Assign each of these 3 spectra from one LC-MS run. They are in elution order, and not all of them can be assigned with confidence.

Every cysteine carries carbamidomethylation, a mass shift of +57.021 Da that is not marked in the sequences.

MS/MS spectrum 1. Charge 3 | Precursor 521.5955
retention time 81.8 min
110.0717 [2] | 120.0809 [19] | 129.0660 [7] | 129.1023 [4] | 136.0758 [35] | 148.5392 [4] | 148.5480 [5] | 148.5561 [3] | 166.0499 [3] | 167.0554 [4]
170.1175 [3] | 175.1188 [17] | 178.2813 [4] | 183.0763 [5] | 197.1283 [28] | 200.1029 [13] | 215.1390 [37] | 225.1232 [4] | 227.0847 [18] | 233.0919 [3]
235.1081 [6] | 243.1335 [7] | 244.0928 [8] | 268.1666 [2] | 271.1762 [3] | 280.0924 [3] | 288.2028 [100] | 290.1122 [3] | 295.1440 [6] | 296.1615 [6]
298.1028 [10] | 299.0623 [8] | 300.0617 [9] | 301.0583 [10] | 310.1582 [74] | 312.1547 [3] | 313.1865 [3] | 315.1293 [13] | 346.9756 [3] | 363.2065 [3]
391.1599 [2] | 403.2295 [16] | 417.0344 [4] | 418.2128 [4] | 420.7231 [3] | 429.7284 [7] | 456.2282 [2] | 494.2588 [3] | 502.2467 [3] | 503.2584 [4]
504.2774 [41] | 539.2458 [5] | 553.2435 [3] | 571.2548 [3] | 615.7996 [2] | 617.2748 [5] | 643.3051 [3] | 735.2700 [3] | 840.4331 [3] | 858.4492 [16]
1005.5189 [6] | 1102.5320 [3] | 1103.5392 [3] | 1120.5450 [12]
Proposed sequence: EIAQDFK[+226.0776]TDLR via the M+1 peak [0.90]
Modifications: biotinylation on K7
Chemical formula: C68H108N18O22S
Theoretical neutral mass: 1560.7606 Da
Order not shown by the fragments: E1-I2, A3-Q4
Peak annotations:
  120.0809 immonium F
  175.1188 y1
  200.1029 int(AQ)
  215.1390 a2
  225.1232 b2-H2O
  243.1335 b2
  244.0928 int(QD)
  271.1762 y2-NH3
  288.2028 y2
  296.1615 b3-H2O
  313.1865 int(IAQ)
  315.1293 int(AQD)
  391.1599 int(QDF)
  403.2295 y3
  420.7231 y5-H2O 2+
  429.7284 y5 2+
  456.2282 int(K[+226.0776]T)
  494.2588 y6-H2O 2+
  502.2467 int(FK[+226.0776])
  503.2584 y6 2+
  504.2774 y4
  539.2458 b5-H2O
  553.2435 int(K[+226.0776]TD-H2O)
  571.2548 int(K[+226.0776]TD)
  615.7996 y8-H2O 2+
  617.2748 int(DFK[+226.0776])
  840.4331 y5-H2O
  858.4492 y5
  1005.5189 y6
  1102.5320 y7-H2O
  1103.5392 y7-H2O isotope
  1120.5450 y7

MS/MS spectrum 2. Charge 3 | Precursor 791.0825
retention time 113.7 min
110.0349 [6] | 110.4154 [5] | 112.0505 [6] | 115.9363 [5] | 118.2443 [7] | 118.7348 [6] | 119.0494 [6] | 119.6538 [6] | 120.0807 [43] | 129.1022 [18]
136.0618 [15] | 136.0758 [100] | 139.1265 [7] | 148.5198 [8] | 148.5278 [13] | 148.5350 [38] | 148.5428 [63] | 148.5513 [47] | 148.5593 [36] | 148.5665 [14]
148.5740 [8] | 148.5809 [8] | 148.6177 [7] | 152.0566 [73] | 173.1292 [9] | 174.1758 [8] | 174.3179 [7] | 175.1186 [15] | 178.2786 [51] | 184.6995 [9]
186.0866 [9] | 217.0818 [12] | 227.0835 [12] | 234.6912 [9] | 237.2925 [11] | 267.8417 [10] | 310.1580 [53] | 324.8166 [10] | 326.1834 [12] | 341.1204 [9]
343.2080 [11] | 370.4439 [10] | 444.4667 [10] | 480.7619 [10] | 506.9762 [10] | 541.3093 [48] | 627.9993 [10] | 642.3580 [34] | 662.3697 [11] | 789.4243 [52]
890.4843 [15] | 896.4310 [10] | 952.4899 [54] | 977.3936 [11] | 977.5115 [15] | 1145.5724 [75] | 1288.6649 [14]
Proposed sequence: LPPK[+226.0776]VESLESLYFTPTPAR [0.80]
Peak annotations:
  120.0807 immonium F
  136.0758 immonium Y
  175.1186 y1
  326.1834 y3-NH3
  343.2080 y3
  541.3093 y5
  642.3580 y6
  662.3697 b4
  789.4243 y7
  890.4843 b6
  952.4899 y8
  977.5115 b7
  1288.6649 b10-H2O

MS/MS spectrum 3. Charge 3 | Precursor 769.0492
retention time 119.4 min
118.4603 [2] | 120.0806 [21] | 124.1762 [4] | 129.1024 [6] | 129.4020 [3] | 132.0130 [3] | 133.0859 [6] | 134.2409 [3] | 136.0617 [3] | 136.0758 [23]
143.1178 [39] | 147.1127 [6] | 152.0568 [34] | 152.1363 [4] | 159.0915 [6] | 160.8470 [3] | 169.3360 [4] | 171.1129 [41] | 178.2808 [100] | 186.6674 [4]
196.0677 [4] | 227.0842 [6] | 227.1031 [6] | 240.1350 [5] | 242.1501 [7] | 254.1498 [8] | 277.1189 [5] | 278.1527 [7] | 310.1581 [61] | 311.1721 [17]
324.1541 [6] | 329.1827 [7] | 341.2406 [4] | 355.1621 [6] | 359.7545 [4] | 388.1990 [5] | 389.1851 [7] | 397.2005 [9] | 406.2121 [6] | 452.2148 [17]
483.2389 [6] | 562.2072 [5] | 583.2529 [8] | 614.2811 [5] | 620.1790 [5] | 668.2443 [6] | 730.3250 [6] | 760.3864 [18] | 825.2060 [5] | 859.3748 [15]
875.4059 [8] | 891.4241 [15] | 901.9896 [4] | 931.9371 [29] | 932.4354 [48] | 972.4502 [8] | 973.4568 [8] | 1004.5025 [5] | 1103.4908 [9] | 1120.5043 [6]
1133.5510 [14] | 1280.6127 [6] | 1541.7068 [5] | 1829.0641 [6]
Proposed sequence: AVASLPPEQMFELMK[+226.0776]QMK via the M+1 peak [0.90]
Modifications: biotinylation on K15
Chemical formula: C102H166N24O28S4
Theoretical neutral mass: 2303.1186 Da
Order not shown by the fragments: A1-V2, P6-M10
Peak annotations:
  120.0806 immonium F
  129.1024 y1-H2O
  143.1178 a2
  147.1127 y1
  171.1129 b2
  242.1501 b3
  278.1527 y2
  311.1721 b4-H2O
  324.1541 int(PPE)
  329.1827 b4
  355.1621 int(PEQ)
  388.1990 y3-H2O
  389.1851 y3-NH3
  406.2121 y3
  452.2148 int(PPEQ)
  583.2529 int(PPEQM)
  614.2811 int(MK[+226.0776]Q)
  730.3250 int(PPEQMF)
  760.3864 y4
  891.4241 y5
  931.9371 y13 2+
  932.4354 y13 2+ isotope
  1004.5025 y6
  1133.5510 y7
  1280.6127 y8

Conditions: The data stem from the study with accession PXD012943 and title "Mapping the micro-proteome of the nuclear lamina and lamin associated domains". Organism: Mus musculus. Protein cleavage by trypsin. Peptides were fragmented with HCD and the spectra were recorded on LTQ Orbitrap.